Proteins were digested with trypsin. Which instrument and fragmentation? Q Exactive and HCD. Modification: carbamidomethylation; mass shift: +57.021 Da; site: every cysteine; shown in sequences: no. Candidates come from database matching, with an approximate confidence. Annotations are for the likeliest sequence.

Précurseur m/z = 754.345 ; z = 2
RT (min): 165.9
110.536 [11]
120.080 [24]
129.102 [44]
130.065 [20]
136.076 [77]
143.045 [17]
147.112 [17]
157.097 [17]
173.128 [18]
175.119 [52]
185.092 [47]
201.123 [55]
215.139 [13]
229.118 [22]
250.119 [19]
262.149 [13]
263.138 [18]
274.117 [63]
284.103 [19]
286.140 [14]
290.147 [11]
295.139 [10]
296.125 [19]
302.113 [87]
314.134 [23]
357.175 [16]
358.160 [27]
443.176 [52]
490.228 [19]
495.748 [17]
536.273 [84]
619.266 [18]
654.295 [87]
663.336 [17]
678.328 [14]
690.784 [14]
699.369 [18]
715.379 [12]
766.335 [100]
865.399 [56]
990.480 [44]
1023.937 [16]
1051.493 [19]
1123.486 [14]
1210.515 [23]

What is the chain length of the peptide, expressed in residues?
A total of 13 residues.

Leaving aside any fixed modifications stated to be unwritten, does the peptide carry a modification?
Negative.

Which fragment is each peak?
175.119 is y1+ +R | 290.147 is y2+ +D | 490.228 is y4+ +AE | 619.266 is y5+ +E | 766.335 is y6+ +F | 865.399 is y7+ +V | 1123.486 is y9+ +EE | 1210.515 is y10+ +S | 654.295 is y11++ +P | 201.123 is b2+ +LS | 173.128 is a2+ | 296.125 is int(PSE-H2O) | 314.134 is int(PSE) | 358.160 is int(EEV) | 443.176 is int(PSEE) | 120.080 is imm F

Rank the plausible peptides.
LSPSEEVFEAEDR - 90%

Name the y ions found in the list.
y1, y2, y4, y5, y6, y7, y9, y10 and y11.

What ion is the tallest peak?
That peak, m/z 766.335, is y6+: the last 6 residues (FEAEDR), charge 1+.

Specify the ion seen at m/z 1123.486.
What appears at m/z 1123.486 is y9+, namely the last 9 residues (EEVFEAEDR), charge 1+.